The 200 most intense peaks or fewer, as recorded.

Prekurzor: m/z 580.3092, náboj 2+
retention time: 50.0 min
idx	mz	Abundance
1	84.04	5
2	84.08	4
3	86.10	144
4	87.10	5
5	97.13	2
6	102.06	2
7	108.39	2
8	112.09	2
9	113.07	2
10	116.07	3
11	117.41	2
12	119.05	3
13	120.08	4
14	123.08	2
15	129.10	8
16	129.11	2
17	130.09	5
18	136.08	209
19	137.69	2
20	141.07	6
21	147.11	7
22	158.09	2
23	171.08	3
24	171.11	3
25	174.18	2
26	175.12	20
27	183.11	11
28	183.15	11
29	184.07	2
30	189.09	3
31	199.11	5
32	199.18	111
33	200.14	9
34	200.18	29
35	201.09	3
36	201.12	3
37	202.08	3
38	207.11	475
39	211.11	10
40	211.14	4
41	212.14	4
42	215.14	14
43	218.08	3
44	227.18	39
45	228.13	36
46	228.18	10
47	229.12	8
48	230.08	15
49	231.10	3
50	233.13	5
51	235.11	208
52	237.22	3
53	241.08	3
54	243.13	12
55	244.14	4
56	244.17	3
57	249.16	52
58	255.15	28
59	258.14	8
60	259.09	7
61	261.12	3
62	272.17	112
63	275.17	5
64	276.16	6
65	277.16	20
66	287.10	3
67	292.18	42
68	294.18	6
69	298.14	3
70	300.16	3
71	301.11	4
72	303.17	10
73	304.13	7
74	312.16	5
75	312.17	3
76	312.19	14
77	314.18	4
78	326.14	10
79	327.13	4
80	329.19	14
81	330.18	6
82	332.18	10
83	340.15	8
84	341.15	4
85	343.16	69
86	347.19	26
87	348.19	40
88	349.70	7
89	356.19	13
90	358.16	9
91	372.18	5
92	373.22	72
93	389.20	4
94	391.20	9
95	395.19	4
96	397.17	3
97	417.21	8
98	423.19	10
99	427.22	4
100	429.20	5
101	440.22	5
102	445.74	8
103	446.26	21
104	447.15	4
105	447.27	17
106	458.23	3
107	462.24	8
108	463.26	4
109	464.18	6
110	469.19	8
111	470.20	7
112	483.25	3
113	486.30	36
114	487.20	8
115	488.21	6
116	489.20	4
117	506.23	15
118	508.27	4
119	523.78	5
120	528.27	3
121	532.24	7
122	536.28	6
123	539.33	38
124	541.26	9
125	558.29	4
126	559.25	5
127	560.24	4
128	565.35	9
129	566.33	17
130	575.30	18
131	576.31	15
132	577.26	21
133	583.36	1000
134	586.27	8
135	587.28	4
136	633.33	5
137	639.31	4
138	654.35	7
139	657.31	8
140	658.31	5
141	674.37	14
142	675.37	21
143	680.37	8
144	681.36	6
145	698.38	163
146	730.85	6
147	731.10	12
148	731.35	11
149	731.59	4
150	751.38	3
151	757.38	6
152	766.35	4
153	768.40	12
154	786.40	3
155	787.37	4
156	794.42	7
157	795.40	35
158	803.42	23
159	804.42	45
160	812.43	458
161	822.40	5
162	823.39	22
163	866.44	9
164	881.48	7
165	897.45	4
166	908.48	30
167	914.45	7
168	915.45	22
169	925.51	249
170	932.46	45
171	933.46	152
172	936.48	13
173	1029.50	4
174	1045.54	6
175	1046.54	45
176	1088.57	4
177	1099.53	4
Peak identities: immonium L/I 86.10 | immonium L/I 13C 87.10 | immonium R-NH3 112.09 | immonium R 129.11 | immonium Y 136.08 | y1-NH3 158.09 | int. TP-CO 171.11 | y1 175.12 | int. PI-CO 183.15 | int. TP 199.11 | int. IN-CO 200.14 | int. ND-CO 202.08 | a2 207.11 | int. PI 211.14 | int. IT 215.14 | int. IN 228.13 | int. ND 230.08 | b2 235.11 | int. YI-CO 249.16 | y2-NH3 255.15 | y2 272.17 | int. YI 277.16 | y5²⁺ 292.18 | int. PIT-H2O 294.18 | int. PIT 312.19 | int. NDP 327.13 | b3-H2O 330.18 | int. IND 343.16 | b3 348.19 | y6²⁺ 349.70 | y3-NH3 356.19 | y3 373.22 | int. YIN 391.20 | int. DPIT 427.22 | int. INDP 440.22 | b4 462.24 | y8²⁺ 463.26 | y4 486.30 | int. YIND 506.23 | y9-NH3²⁺ 536.28 | b5-H2O 559.25 | b5-NH3 560.24 | y5-H2O 565.35 | y5-NH3 566.33 | b5 577.26 | y5 583.36 | y6-NH3 681.36 | y6 698.38 | y7-H2O 794.42 | y7-NH3 795.40 | y7 812.43 | y8-NH3 908.48 | y8 925.51 | y9 1088.57
Matches:
  AYINDPITPR	99%
Modified residues: none
Theoretical neutral mass: 1158.6033 Da
Error: +0.5 ppm
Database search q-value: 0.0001
Neutral mass: 1158.604 Da
Probably co-isolated: ILEEVEVAEK, charge 2, m/z 579.82; its peaks: y1 147.11 | b2 227.18 | y2 276.16 | y3 347.19 | y4 446.26 | y5 575.30 | y6 674.37 | y7 803.42 | y8 932.46 | y9 1045.54

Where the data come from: This one is from Lathyrus oleraceus. Sample conditions: material: chloroplast membrane fraction; extract: sucrose gradient membrane fraction, in-gel tryptic digest. Protein digestion was performed with trypsin. Measured on Orbitrap Eclipse.